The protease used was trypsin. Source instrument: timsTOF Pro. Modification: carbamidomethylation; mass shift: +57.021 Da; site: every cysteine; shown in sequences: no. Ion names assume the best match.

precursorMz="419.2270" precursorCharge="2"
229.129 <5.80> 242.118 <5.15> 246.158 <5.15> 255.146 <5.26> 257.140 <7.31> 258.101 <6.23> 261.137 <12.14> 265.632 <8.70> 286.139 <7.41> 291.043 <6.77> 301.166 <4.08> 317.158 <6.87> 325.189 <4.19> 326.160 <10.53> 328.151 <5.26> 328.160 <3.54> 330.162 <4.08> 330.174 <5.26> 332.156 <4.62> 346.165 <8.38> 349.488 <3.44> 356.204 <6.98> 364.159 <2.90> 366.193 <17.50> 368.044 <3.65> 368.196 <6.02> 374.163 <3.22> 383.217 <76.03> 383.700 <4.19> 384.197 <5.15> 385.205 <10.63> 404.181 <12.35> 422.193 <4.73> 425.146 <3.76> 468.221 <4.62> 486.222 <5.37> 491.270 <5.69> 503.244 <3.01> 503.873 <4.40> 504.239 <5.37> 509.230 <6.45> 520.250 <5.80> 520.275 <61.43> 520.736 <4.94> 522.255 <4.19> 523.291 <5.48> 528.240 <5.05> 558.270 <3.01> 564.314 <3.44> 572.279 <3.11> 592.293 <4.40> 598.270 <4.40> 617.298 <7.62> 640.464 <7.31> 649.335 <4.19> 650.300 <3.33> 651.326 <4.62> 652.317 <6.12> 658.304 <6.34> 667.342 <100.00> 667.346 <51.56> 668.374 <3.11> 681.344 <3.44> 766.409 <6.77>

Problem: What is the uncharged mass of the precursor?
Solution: The calculation (m/z − 1.00728) × 2 returns 836.439 Da.

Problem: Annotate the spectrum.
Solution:
- 229.129: y2-17
- 246.158: y2
- 346.165: int(HHA)
- 366.193: y3-17
- 383.217: y3
- 422.193: int(FHH)
- 503.244: y4-17
- 520.275: y4
- 592.293: b5
- 667.342: y5
- 766.409: y6

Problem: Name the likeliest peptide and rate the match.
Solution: AVFHHAR
Estimated confidence: almost certain, 99%
Close rivals: none

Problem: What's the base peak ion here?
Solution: m/z 667.342 is y5: the last 5 residues (FHHAR), charge 1+.

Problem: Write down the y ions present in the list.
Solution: y2, y3, y4, y5 and y6.

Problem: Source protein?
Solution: 6-phosphogluconolactonase (pgl, Q578Q8), residues 217 to 223.